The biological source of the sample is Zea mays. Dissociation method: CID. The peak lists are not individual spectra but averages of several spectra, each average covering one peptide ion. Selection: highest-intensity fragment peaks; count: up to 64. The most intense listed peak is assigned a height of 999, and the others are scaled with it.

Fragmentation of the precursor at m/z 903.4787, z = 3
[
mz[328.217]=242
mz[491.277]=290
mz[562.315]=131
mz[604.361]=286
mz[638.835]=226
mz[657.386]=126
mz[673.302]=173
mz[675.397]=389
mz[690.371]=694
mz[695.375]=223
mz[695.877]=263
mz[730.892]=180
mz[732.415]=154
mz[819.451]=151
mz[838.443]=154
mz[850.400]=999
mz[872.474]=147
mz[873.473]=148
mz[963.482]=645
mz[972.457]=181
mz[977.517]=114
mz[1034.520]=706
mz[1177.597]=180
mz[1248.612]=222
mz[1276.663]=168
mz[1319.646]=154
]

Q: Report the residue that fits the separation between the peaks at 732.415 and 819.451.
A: Gap 87.036: serine (S), residue mass 87.032.

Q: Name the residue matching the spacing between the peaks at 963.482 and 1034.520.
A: Observed 71.038, residue mass 71.037, matched to alanine (A).

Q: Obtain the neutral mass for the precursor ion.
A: 2707.414 Da, the result of (m/z minus 1.00728) times 3.

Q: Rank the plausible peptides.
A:
1. TLIYLAGSASAEVIADVALC[Carbamidomethyl]PFEAVK	99%

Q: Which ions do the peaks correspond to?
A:
850.400 y7+
1034.520 y9+
690.371 y6+
963.482 y8+
675.397 b6+
491.277 b4+
604.361 b5+
328.217 b3+
1248.612 y11+
1177.597 b12+
1276.663 b13+
732.415 b7+
1319.646 y12+
819.451 b8+
873.473 b9-H2O+ iso1
872.474 b9-H2O+
657.386 b6-H2O+
977.517 b10+

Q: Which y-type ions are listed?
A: y6, y7, y8, y9, y11 and y12.

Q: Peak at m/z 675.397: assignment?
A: m/z 675.397 is b6+: the first 6 residues (TLIYLA), charge 1+.